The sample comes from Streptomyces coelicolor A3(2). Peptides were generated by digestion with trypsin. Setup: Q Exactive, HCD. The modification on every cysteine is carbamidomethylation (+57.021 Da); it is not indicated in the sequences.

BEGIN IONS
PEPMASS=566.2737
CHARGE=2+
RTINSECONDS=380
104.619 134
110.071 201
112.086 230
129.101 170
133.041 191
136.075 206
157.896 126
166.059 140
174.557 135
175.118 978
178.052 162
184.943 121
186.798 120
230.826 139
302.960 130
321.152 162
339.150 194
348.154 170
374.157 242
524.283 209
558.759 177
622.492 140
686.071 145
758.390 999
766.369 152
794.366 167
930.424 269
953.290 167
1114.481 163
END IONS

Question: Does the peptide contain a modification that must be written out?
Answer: No modifications to list.

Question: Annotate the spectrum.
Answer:
m/z 175.118: y1 +R
m/z 524.283: y4 +SVY
m/z 758.390: y6 +PH
m/z 374.157: b3 +CGR
m/z 348.154: b6 2+ +PHS
m/z 794.366: b7 +V
m/z 321.152: y2-NH3
m/z 339.150: b6-H2O 2+
m/z 133.041: a1
m/z 766.369: a7
m/z 110.071: imm(H)
m/z 112.086: imm(R-NH3)
m/z 136.075: imm(Y)

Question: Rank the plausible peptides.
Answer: CGRPHSVYR
Match confidence: 99%